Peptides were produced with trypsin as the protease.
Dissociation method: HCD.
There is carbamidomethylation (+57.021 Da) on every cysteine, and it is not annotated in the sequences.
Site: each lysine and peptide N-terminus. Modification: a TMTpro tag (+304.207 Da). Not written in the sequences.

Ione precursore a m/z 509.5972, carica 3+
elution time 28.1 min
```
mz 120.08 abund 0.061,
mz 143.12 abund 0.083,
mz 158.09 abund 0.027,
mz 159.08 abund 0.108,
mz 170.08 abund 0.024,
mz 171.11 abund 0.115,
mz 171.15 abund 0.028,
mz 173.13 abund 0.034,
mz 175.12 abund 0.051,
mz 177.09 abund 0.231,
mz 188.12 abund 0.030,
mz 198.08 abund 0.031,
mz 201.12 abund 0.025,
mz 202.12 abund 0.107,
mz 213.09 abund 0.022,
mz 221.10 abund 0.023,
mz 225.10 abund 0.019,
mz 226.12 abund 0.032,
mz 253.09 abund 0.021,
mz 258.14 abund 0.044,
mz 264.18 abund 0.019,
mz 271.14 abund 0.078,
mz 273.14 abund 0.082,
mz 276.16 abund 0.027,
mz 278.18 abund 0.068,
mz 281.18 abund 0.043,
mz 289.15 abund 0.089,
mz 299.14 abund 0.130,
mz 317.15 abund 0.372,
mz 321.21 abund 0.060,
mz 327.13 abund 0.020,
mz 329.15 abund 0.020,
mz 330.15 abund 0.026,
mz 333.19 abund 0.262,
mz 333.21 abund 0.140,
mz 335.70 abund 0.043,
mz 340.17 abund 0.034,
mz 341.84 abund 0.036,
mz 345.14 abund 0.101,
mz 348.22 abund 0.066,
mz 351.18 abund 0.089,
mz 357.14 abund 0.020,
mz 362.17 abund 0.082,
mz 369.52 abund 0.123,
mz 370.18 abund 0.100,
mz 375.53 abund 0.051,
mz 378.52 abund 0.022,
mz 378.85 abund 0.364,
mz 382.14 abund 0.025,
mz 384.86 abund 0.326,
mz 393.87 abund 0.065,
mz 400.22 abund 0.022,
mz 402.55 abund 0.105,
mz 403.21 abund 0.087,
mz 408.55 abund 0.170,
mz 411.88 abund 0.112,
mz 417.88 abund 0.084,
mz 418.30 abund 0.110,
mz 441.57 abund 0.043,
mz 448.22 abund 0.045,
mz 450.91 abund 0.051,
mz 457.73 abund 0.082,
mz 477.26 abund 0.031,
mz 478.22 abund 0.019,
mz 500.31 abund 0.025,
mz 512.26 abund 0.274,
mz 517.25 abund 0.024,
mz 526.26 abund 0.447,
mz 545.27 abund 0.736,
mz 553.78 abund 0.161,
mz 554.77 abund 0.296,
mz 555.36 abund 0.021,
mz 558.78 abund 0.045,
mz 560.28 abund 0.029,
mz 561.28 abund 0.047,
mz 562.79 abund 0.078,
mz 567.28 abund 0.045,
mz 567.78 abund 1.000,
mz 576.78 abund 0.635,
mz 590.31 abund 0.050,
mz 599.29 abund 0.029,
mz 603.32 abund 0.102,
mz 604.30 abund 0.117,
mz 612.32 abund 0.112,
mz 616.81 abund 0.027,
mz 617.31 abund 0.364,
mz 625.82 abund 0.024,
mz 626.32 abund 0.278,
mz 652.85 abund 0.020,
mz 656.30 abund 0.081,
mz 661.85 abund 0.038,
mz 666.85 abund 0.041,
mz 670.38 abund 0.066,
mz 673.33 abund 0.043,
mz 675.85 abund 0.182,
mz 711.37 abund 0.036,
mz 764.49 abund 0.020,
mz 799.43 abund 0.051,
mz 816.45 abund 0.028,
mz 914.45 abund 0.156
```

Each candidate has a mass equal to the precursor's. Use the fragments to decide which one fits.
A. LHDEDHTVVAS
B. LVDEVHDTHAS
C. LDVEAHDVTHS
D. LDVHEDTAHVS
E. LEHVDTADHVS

Pick A, LHDEDHTVVAS.

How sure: 99%
Identified fragments: 177.09 -> y2+ | 276.16 -> y3+ | 418.30 -> b1+ | 555.36 -> b2+ | 278.18 -> b2++ | 670.38 -> b3+ | 335.70 -> b3++ | 799.43 -> b4+ | 400.22 -> b4++ | 914.45 -> b5+ | 457.73 -> b5++ | 526.26 -> b6++ | 576.78 -> b7++ | 626.32 -> b8++ | 675.85 -> b9++ | 711.37 -> b10++ | 159.08 -> y2-H2O+ | 258.14 -> y3-H2O+ | 517.25 -> b6-H2O++ | 567.78 -> b7-H2O++ | 617.31 -> b8-H2O++ | 666.85 -> b9-H2O++ | 382.14 -> int HDE